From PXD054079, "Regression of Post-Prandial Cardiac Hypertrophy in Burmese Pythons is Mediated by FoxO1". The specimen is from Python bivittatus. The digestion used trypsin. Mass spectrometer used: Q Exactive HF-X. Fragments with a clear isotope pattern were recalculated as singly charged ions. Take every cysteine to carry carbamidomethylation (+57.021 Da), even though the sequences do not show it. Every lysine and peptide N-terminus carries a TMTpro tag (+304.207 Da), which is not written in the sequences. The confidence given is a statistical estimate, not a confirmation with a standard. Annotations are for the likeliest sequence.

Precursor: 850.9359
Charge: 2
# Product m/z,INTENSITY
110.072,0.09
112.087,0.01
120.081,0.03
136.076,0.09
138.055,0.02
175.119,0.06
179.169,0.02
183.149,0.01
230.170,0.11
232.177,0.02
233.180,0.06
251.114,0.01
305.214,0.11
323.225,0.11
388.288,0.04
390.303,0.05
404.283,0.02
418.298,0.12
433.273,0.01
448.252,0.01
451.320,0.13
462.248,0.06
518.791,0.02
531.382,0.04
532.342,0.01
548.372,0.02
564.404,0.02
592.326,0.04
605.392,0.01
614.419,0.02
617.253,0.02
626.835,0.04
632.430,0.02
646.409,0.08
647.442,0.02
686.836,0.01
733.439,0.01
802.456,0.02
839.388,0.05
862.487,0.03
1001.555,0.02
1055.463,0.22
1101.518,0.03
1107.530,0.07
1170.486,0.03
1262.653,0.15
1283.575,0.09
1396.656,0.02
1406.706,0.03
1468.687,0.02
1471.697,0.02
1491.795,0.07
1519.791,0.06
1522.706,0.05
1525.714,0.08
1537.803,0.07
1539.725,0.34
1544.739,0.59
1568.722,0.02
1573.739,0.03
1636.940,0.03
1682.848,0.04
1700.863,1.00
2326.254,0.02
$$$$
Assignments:
ion	m/z
y7	839.388
y9	1055.463
y10	1170.486
y11	1283.575
b1	418.298
b2	531.382
b3	646.409
b4	733.439
b5	862.487
b8	1262.653
b10	1406.706
b11	1519.791
b6-NH3	1001.555
a1	390.303
a11	1491.795
precursor	1700.863
imm(R-NH3)	112.087
imm(Y)	136.076
whole tag	305.214
Top candidate: ILDSEREDSGLY (0.99)
Modified residues: only the fixed ones
Chemical formula: C67[13C]7H118N16[15N]2O27
Calculated mass: 1699.8589 Da
Error: -1.0 ppm
Matched intensity: 48%
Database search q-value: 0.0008
Protein match: Titin (TTN, A0A9F5I8Y1)
Organism: Python bivittatus
Observed mass: 1699.857 Da
Residues the ladder does not order: R6-D8, S9-G10